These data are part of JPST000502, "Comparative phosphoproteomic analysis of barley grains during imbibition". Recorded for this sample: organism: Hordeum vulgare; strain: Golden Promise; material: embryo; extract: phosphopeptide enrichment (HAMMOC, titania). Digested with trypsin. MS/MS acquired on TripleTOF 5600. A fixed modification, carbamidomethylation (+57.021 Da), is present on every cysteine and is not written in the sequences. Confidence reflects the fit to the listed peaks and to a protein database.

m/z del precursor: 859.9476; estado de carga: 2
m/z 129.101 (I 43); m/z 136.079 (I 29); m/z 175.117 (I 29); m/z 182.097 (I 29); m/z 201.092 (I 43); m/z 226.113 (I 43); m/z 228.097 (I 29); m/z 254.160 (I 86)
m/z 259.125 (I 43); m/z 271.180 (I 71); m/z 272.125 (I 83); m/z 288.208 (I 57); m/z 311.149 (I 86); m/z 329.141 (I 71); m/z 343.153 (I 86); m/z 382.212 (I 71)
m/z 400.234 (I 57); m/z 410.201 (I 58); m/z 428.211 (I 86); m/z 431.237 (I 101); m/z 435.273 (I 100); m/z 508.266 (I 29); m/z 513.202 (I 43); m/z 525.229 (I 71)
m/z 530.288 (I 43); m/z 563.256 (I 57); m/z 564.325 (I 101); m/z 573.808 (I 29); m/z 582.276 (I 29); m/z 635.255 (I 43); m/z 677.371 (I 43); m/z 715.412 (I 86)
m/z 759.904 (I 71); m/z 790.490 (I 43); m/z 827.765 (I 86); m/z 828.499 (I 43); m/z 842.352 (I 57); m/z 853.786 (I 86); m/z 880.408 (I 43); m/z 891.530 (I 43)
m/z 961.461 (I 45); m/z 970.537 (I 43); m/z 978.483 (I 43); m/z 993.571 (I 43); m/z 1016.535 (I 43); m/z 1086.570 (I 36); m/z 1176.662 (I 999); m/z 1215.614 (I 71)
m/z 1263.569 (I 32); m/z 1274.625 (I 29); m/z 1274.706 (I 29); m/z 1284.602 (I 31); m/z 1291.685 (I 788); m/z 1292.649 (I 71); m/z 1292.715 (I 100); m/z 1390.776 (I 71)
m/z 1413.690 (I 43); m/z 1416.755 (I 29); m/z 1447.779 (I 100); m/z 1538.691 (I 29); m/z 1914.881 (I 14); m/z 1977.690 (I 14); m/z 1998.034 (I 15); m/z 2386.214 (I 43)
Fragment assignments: 175.117 (y1); 288.208 (y2); 435.273 (y3); 564.325 (y4); 790.490 (y6); 891.530 (y7); 1176.662 (y10); 1291.685 (y11); 1390.776 (y12); 1447.779 (y13); 759.904 (y14 2+); 272.125 (b3); 329.141 (b4); 428.211 (b5); 271.180 (y2-NH3); 410.201 (b5-H2O); 525.229 (b6-H2O); 1413.690 (b14-H2O)
Best hit: EAAGVDPSTTLLEFLR [almost certain]
Modifications: none
Matched intensity: 57%
Bond coverage: 11 of 15
Measured neutral mass: 1717.881 Da